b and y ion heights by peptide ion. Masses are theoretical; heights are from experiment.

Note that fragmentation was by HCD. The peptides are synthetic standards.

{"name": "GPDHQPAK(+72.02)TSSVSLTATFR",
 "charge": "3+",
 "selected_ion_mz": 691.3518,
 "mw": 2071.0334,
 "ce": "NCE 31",
 "Mz": [175.119,270.108,322.187,407.167,423.235,452.220,491.272,494.272,502.743,535.226,546.259,589.775,595.320,632.279,639.310,685.370,703.316,708.404,769.415,789.892,795.436,825.410,894.504,903.432,959.487,981.536,1004.480,1068.568,1091.512,1169.616,1364.644],
 "h": [37.0,5.0,3.1,4.1,10.6,24.5,1.3,27.5,15.9,30.7,13.9,4.3,60.5,6.4,3.4,2.3,23.4,31.7,1.0,0.7,100.0,3.5,22.5,14.6,1.2,30.8,7.2,18.6,0.7,19.0,1.7],
 "assignment": ["y1","b3","y2","b4","y3","b8++","y9++","y4","b9++","b5","b10++","b11++","y5","b6","b12++","y12++","b7","y6","y14++","b15++","y7","b16++","y8","b8","y17++","y9","b9","y10","b10","y11","b13"]}

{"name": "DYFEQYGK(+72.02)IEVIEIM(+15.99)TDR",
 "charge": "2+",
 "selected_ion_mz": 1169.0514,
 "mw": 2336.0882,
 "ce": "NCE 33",
 "Mz": [175.119,279.098,290.146,391.194,426.166,538.229,555.209,651.313,683.267,780.356,846.330,893.440,992.508,1103.468,1121.551,1234.635,1491.772],
 "h": [100.0,94.6,13.4,18.9,45.5,23.4,26.8,22.4,16.7,30.1,10.3,19.9,17.9,5.7,28.0,16.2,9.5],
 "assignment": ["y1","b2","y2","y3","b3","y4","b4","y5","b5","y6","b6","y7","y8","b8","y9","y10","y12"]}

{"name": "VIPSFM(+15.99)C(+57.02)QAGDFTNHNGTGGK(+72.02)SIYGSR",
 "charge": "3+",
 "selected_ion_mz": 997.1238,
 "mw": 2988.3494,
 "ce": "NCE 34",
 "Mz": [175.119,213.160,262.151,319.172,482.236,595.320,682.352,703.345,760.366,810.890,882.468,884.424,939.489,941.938,970.448,996.511,1005.967,1025.941,1069.996,1097.559,1154.580,1268.623,1405.682,1519.725,1620.772,1767.841,1939.889],
 "h": [21.1,20.4,5.7,35.5,37.9,12.7,43.2,24.7,12.7,8.2,9.6,30.1,24.8,9.2,36.6,55.1,39.8,14.3,6.9,26.4,99.7,100.0,28.0,14.5,9.6,11.1,8.4],
 "assignment": ["y1","b2","y2","y3","y4","y5","y6","y13++","y14++","y15++","y7","y16++","y8","y17++","y18++","y9","y19++","b19++","y20++","y10","y11","y12","y13","y14","y15","y16","y18"]}

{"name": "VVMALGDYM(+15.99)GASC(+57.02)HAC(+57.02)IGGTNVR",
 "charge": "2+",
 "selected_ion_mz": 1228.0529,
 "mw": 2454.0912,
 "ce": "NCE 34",
 "Mz": [175.119,199.144,330.185,388.230,401.222,546.299,603.321,716.405],
 "h": [25.4,74.6,64.5,8.2,37.0,16.6,100.0,25.5],
 "assignment": ["y1","b2","b3","y3","b4","y5","y6","y7"]}